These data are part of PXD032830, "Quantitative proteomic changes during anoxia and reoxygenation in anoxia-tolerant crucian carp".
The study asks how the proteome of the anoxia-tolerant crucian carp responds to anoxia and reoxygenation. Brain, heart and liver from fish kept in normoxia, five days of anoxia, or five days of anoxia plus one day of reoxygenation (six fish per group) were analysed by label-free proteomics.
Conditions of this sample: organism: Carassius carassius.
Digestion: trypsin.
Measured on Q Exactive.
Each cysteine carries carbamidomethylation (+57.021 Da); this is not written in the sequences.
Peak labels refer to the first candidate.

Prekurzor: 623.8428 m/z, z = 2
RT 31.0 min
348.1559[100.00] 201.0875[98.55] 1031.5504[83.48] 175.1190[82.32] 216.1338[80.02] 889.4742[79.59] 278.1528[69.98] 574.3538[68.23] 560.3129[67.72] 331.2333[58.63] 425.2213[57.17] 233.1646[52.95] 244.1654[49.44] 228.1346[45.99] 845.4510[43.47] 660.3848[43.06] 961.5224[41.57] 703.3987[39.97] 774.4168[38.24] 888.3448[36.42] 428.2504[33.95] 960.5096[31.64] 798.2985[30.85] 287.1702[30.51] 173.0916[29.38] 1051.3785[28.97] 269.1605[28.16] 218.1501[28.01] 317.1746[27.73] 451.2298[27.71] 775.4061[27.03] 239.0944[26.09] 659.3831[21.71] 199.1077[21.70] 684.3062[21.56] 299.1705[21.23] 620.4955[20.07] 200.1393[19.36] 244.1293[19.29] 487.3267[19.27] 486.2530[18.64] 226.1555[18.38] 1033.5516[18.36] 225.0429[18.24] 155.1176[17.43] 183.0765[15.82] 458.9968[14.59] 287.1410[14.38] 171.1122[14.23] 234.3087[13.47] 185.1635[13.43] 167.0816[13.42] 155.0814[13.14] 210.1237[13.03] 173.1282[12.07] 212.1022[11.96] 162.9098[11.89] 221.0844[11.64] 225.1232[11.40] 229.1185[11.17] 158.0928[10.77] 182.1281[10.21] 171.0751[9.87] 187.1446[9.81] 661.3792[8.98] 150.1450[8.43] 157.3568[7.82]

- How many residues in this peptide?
  Residue count: 12.

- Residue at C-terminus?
  Residue: lysine (K).

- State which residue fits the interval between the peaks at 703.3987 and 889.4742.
  Taking the difference yields 186.0755, in agreement with tryptophan (W), residue mass 186.0793.

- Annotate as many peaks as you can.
  b2-17: 199.1077
y2-18: 200.1393
b2: 216.1338
y2: 218.1501
int(SGV): 244.1293
b3-18: 269.1605
b3: 287.1702
y3: 331.2333
y5: 487.3267
y6: 574.3538
y7: 703.3987
y8: 889.4742
y9: 960.5096
y10: 1031.5504

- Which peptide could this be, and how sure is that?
  SKAAWESGVLAK
Estimated confidence: very high, 99%

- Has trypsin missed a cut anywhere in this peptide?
  After K2; 1 in total.

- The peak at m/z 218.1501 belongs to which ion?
  The annotation at m/z 218.1501 is y2, which stands for the last 2 residues (AK), charge 1+.